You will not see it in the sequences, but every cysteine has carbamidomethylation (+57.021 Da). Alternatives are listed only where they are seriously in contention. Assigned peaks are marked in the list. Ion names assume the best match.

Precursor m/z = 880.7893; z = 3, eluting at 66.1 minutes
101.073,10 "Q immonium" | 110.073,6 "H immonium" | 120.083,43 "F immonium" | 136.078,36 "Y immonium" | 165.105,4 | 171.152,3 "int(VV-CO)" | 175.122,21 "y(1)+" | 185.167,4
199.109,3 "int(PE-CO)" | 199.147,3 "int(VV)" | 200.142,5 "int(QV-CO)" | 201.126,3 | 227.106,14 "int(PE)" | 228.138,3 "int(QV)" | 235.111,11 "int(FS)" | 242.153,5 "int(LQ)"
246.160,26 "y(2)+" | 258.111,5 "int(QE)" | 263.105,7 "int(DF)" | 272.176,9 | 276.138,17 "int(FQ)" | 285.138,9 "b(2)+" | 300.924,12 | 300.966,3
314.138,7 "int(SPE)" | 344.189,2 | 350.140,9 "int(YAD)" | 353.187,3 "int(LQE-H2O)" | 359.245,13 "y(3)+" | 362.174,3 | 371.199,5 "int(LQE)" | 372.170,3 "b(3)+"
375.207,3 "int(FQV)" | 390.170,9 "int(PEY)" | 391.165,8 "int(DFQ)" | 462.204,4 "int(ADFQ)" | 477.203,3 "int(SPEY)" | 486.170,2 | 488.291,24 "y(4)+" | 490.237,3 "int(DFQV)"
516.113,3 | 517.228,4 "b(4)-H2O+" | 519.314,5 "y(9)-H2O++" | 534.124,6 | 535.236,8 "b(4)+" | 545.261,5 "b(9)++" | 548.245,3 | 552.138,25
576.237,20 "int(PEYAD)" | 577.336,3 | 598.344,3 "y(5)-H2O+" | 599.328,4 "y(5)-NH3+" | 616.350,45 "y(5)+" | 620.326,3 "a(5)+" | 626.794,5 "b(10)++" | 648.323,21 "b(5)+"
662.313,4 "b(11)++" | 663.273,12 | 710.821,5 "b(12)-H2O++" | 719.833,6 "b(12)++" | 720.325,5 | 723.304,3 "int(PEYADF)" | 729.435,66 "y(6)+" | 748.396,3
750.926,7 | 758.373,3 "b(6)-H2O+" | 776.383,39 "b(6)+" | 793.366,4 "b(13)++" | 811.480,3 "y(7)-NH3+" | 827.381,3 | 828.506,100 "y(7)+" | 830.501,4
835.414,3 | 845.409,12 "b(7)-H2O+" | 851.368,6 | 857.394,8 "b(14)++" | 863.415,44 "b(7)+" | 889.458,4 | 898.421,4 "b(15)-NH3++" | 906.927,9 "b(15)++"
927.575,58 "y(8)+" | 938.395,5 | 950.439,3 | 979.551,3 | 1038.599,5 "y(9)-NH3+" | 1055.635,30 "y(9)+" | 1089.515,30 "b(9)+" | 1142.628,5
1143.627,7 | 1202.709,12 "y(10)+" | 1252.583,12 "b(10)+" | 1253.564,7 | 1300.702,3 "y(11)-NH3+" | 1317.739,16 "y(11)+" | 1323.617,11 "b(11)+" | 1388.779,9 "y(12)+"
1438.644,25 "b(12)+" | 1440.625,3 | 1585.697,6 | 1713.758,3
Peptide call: HFSYLQSPEYADFQVVLQELAR
Confidence: 99%
Elemental formula: C122H178N30O36; Theoretical neutral mass: 2639.3020 Da; Mass error: +16.7 ppm; Intensity explained: 85%; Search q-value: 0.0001; Source protein: Protein DltD (dltD, A0A291KH91); Location: 288-309; Taxon: Brochothrix thermosphacta; Measured neutral mass: 2639.346 Da; Residues whose order the peaks leave open: H1-F2, P8-E9

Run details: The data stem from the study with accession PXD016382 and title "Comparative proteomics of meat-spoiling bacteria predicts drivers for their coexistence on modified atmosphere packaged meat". Conditions of this sample: material: bacterial cells; medium: meat simulation medium; time: exponential growth phase. The proteins had been digested by trypsin. Measured on Q Exactive HF-X (HCD).